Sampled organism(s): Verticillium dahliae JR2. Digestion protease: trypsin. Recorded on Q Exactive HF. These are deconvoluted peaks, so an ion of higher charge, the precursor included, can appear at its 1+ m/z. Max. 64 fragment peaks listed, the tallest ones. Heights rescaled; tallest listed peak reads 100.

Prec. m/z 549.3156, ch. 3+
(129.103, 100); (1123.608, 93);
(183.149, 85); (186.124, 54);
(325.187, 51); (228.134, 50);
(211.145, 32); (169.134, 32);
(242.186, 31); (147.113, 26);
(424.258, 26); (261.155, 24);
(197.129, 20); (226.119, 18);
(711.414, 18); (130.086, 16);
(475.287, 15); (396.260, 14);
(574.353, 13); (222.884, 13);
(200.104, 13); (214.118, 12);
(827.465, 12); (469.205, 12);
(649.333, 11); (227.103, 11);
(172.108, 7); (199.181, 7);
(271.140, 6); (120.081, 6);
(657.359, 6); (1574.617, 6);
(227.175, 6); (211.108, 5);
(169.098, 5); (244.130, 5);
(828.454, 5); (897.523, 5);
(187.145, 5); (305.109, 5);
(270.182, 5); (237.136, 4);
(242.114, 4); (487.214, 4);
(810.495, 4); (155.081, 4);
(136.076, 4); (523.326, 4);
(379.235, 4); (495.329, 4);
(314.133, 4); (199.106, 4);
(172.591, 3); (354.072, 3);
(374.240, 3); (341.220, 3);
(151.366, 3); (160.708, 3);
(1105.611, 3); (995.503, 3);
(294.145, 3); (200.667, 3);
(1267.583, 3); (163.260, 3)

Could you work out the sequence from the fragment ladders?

Given a precursor m/z of 549.3156 and a charge of 3+, the neutral mass equals 1644.925 Da.

The y series is read from the C-terminus and starts from water plus a proton (19.018):
y1 147.113: +128.095 = K
y2 261.155: +114.042 = N
y3 374.240: +113.085 = L/I
y4 475.287: +101.047 = T
y5 574.353: +99.066 = V
y6 711.414: +137.061 = H
y7 810.495: +99.081 = V
y8 897.523: +87.028 = S
y10 1123.608: +226.085 = a mass that would fit E + P
Delta mass, final y ion to intact peptide (MH+): 522.32 = a gap, left open

b fragments, read from the N-terminus, starting with one proton (1.007):
b2 197.129: +196.122 = a mass that would fit P + V
b4 424.258: +227.129 = a mass that would fit A + R, or L/I + N, or Q + V
b5 523.326: +99.068 = V

So far the sequence reads {196.122}{227.129}V{226.085}SVHVTLNK, with masses in place of the unread parts. I and L are not distinguished.

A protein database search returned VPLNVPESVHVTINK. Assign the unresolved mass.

VP weighs 196.121, for the gap of 196.122.
LN weighs 227.127, for the gap of 227.129.
PE weighs 226.095, for the gap of 226.085.
Calculated mass 1644.920 Da; observed 1644.925 Da.

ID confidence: 0.99
Peak assignments: y1 +K at 147.113, y2 +N at 261.155, y3 +I at 374.240, y4 +T at 475.287, y5 +V at 574.353, y6 +H at 711.414, y7 +V at 810.495, y8 +S at 897.523, y10 +PE at 1123.608, b2 +VP at 197.129, b4 +LN at 424.258, b5 +V at 523.326, y1-H2O at 129.103, y1-NH3 at 130.086, y2-NH3 at 244.130, y10-H2O at 1105.611, a2 at 169.134, a4 at 396.260, a5 at 495.329, internal PES at 314.133, internal PLN at 325.187, internal PESVHV at 649.333